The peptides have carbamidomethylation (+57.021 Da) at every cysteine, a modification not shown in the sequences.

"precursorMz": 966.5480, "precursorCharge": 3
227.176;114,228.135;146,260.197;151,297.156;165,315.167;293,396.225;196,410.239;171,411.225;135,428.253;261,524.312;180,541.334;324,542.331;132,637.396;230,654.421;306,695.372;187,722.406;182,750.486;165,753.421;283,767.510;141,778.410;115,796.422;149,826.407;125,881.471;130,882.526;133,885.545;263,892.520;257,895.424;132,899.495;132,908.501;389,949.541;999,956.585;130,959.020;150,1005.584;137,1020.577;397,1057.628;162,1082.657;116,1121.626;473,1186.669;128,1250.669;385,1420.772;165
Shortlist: {"LNSLLLLDVTPLGQGLETAGGIM(+15.99)TTLIK": "secure"}
Mods: oxidation on M23
Elemental formula: C129H225N31O41S
Mass error: +0.9 ppm
Matched intensity: 84%
Backbone bonds with an ion: 17 of 27
Protein: Molecular chaperones HSP70/HSC70, HSP70 superfamily (HSP, D7FZN2)
Taxon: Ectocarpus siliculosus
Precursor neutral mass: 2896.622 Da
Residues the ladder does not order: L1-N2, P11-Q14, G15-L16, G21-I22, M23-L26, I27-K28
Annotation: 260.197 [y2], 722.406 [y6], 892.520 [y8], 949.541 [y9], 1020.577 [y10], 1121.626 [y11], 1250.669 [y12], 1420.772 [y14], 908.501 [y18^2], 959.020 [y19^2], 228.135 [b2], 315.167 [b3], 428.253 [b4], 541.334 [b5], 654.421 [b6], 767.510 [b7], 882.526 [b8], 1082.657 [b10], 885.545 [y9-CH4SO], 956.585 [y10-CH4SO], 1057.628 [y11-CH4SO], 1186.669 [y12-CH4SO], 899.495 [y18-H2O^2], 297.156 [b3-H2O], 410.239 [b4-H2O], 411.225 [b4-NH3], 524.312 [b5-NH3], 637.396 [b6-NH3], 750.486 [b7-NH3], 227.176 [int(LL)], 396.225 [int(PLGQ)]

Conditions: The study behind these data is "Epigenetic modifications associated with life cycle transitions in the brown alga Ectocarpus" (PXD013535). Sample from Ectocarpus siliculosus. Experimental condition: strain: Ec32; material: histones from isolated nuclei; extract: acid-extracted histones, SDS-PAGE gel band, protease digest. Peptides were generated by digestion with trypsin. Data were collected with HCD fragmentation on Q Exactive HF-X.